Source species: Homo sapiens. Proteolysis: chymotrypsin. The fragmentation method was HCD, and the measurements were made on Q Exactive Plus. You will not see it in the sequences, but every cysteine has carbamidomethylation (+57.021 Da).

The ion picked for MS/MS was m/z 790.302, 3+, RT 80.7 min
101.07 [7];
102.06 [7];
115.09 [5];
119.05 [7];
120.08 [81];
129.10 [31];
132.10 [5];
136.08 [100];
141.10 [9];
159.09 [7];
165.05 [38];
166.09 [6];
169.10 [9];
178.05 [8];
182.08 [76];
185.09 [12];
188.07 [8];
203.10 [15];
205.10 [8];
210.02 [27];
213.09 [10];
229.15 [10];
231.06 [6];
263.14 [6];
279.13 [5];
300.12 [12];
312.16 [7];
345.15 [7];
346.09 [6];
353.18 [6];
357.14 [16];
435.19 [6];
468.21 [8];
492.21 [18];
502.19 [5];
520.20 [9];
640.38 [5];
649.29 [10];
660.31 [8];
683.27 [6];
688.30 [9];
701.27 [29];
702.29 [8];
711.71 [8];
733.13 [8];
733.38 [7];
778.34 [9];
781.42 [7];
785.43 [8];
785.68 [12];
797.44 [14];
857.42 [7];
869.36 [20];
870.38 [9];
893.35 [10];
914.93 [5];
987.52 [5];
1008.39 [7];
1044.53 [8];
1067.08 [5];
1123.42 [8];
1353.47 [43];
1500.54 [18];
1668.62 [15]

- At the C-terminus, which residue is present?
  Residue: tyrosine (Y).

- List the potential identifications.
  SRFEEEDDDDDFPAPSDGYY
Probability correct: 99%

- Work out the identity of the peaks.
  102.06 (immonium E), 120.08 (immonium F), 136.08 (immonium Y), 141.10 (int(PA-CO)), 169.10 (int(PA)), 182.08 (y1+), 185.09 (int(PS)), 231.06 (int(DD)), 300.12 (int(PSD)), 345.15 (y2+), 346.09 (int(DDD)), 353.18 (int(PAPS)), 357.14 (int(PSDG)), 468.21 (int(PAPSD)), 520.20 (int(PSDGY)), 649.29 (b5+), 683.27 (y6-H2O+), 701.27 (y6+), 778.34 (b6+), 869.36 (y8+), 893.35 (b7+), 1008.39 (b8+), 1123.42 (b9+), 1353.47 (b11+), 1500.54 (b12+), 1668.62 (b14+)